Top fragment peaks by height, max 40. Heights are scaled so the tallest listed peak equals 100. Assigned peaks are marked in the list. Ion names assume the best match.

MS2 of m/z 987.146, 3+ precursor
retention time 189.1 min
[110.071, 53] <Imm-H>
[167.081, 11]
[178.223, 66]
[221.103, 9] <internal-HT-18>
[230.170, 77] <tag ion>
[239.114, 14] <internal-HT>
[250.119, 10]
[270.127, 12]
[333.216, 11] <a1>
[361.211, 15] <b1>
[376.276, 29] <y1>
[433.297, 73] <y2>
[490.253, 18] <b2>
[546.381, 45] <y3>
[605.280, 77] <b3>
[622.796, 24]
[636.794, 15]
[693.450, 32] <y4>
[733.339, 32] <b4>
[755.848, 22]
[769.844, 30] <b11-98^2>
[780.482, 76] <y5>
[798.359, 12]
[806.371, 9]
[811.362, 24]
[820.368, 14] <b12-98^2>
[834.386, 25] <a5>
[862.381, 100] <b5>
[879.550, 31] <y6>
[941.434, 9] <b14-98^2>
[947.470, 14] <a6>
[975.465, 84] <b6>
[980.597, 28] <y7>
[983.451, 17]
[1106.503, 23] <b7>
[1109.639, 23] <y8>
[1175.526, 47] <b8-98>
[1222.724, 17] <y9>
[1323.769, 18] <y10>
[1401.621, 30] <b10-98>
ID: [TMT6plex]-MEDQELMS[Phospho]PEHTLETVSFLGK[TMT6plex] (confidence 99%)
Modifications: a TMT 6/10/11-plex tag on the N-terminus, phosphorylation on S8 and a TMT 6/10/11-plex tag on K21
Chemical formula: C120[13C]8H206N27[15N]2O44PS2
Monoisotopic mass: 2958.4162 Da
Measured neutral mass: 2958.416 Da
Stretches of unproven order: S8-H11

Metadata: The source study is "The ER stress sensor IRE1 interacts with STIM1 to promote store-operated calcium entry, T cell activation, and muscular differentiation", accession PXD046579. Derived from Mus musculus. Lysis, trypsin digestion, TMT labelling, pooling, Fe-NTA phosphopeptide enrichment; nanoLC C18 180 min gradient on Orbitrap Fusion Lumos, DDA with HCD MS2 in Orbitrap. The sample: strain: mouse embryonic fibroblasts; material: cells; medium: 25 mM glucose medium; extract: Fe-NTA phosphopeptide enrichment; mixed genotypes: IRE1 knockout and IRE1 knockout with IRE1-HA re-expression. Digestion protease: trypsin. Acquisition details: instrument Orbitrap Fusion Lumos, fragmentation HCD.